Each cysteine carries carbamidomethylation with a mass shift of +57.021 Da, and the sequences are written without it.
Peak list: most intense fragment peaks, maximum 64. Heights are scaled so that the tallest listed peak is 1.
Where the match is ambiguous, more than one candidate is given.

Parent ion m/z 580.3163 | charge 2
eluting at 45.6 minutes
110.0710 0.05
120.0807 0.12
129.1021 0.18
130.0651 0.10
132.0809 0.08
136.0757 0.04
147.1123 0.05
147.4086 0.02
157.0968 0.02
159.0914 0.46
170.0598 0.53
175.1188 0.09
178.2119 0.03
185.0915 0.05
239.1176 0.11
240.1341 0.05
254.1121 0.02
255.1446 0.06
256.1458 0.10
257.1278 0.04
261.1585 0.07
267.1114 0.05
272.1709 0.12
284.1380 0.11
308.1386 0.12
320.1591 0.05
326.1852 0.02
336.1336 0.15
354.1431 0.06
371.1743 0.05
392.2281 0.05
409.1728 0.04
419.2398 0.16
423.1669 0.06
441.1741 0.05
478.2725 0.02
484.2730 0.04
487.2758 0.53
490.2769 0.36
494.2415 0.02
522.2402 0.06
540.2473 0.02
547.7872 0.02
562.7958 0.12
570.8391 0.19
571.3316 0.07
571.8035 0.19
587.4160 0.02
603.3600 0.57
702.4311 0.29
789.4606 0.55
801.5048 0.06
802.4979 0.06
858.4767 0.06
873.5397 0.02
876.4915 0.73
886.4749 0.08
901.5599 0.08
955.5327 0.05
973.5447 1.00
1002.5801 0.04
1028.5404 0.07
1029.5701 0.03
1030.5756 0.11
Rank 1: WPSSVLAFPR
ID confidence: confident, 99%
Bonds covered: 9 of 9
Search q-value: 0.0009
Peaks accounted for:
110.0710 0.05 = ?
120.0807 0.12 = imm(F)
129.1021 0.18 = ?
130.0651 0.10 = ?
132.0809 0.08 = ?
136.0757 0.04 = ?
147.1123 0.05 = ?
147.4086 0.02 = ?
157.0968 0.02 = internal PS-CO
159.0914 0.46 = imm(W)
170.0598 0.53 = ?
175.1188 0.09 = y1
178.2119 0.03 = ?
185.0915 0.05 = internal PS
239.1176 0.11 = ?
240.1341 0.05 = ?
254.1121 0.02 = ?
255.1446 0.06 = y2-NH3
256.1458 0.10 = a2
257.1278 0.04 = ?
261.1585 0.07 = ?
267.1114 0.05 = ?
272.1709 0.12 = y2
284.1380 0.11 = b2
308.1386 0.12 = ?
320.1591 0.05 = ?
326.1852 0.02 = ?
336.1336 0.15 = ?
354.1431 0.06 = ?
371.1743 0.05 = b3
392.2281 0.05 = ?
409.1728 0.04 = ?
419.2398 0.16 = y3
423.1669 0.06 = ?
441.1741 0.05 = ?
478.2725 0.02 = y9-H2O^2
484.2730 0.04 = internal PSSVL
487.2758 0.53 = y9^2
490.2769 0.36 = y4
494.2415 0.02 = ?
522.2402 0.06 = ?
540.2473 0.02 = ?
547.7872 0.02 = ?
562.7958 0.12 = ?
570.8391 0.19 = ?
571.3316 0.07 = ?
571.8035 0.19 = precursor-NH3^2
587.4160 0.02 = ?
603.3600 0.57 = y5
702.4311 0.29 = y6
789.4606 0.55 = y7
801.5048 0.06 = ?
802.4979 0.06 = ?
858.4767 0.06 = y8-H2O
873.5397 0.02 = ?
876.4915 0.73 = y8
886.4749 0.08 = ?
901.5599 0.08 = ?
955.5327 0.05 = y9-H2O
973.5447 1.00 = y9
1002.5801 0.04 = ?
1028.5404 0.07 = ?
1029.5701 0.03 = ?
1030.5756 0.11 = ?

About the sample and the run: Synthetic tryptic peptide pools, 1 h LC gradient, Orbitrap Fusion Lumos, DDA with HCD, ion trap CID, ETD fragmentation methods. Fragmentation was carried out by HCD. The peptides are synthetic standards.